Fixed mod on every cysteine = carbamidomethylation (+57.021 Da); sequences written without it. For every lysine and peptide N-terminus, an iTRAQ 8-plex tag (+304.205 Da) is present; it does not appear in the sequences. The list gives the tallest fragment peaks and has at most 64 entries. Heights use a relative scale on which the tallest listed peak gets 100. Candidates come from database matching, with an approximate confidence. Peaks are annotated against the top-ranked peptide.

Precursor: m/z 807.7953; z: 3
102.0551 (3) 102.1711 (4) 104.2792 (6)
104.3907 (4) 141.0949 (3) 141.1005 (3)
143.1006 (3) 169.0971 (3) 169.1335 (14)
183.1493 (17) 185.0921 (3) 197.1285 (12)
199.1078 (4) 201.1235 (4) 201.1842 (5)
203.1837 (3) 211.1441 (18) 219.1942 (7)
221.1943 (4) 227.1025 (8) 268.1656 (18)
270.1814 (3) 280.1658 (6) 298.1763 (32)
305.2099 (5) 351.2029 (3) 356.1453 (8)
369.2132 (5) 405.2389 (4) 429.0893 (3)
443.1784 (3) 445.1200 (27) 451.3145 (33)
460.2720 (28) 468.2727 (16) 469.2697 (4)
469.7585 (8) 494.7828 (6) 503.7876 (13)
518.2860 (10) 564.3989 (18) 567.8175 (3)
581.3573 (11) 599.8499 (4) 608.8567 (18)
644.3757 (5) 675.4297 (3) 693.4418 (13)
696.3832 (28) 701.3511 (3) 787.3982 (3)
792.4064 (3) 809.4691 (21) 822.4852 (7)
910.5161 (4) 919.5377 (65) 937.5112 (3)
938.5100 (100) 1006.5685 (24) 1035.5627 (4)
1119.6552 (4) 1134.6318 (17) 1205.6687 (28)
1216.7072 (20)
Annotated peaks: [(102.0551, "imm E"), (141.1005, "internal AP-CO"), (169.0971, "internal AP"), (169.1335, "internal PV-CO"), (183.1493, "internal PL-CO"), (185.0921, "internal SP"), (197.1285, "internal PV"), (199.1078, "internal EP-CO"), (201.1235, "internal LS"), (211.1441, "internal PL"), (227.1025, "internal EP"), (268.1656, "internal PVA"), (280.1658, "internal PLS-H2O"), (298.1763, "internal PLS"), (305.2099, "cleaved tag"), (356.1453, "internal PEE"), (369.2132, "internal APLS"), (443.1784, "internal SPEE"), (451.3145, "y1"), (460.2720, "y5(2+)"), (468.2727, "b1"), (469.2697, "b1 13C"), (494.7828, "y6-H2O(2+)"), (503.7876, "y6(2+)"), (564.3989, "y2"), (581.3573, "b2"), (599.8499, "y8-H2O(2+)"), (608.8567, "y8(2+)"), (644.3757, "y9(2+)"), (675.4297, "y3-H2O"), (693.4418, "y3"), (696.3832, "b3"), (809.4691, "b4"), (822.4852, "y4"), (910.5161, "a5"), (919.5377, "y5"), (938.5100, "b5"), (1006.5685, "y6"), (1035.5627, "b6"), (1119.6552, "y7"), (1134.6318, "b7"), (1205.6687, "b8"), (1216.7072, "y8")]
Possible identities:
1) YIDLEPVAPLSPEELK: 99%
PTMs: only the fixed ones
Elemental formula: C98[13C]14H181N23[15N]2O33
Theoretical neutral mass: 2420.3664 Da
Explained intensity: 86%
Bond coverage: 15 of 15
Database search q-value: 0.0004
Source protein: Pleckstrin homology domain containing A6 (Plekha6, A0A8I6AI30)

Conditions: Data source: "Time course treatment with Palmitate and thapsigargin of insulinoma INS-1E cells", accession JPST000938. Biological source: Rattus rattus. Conditions of this sample: material: INS-1E insulinoma cells; strain: INS-1E. Proteolytic enzyme: trypsin. The mass spectrometer used was LTQ Orbitrap Velos, with HCD as the fragmentation method.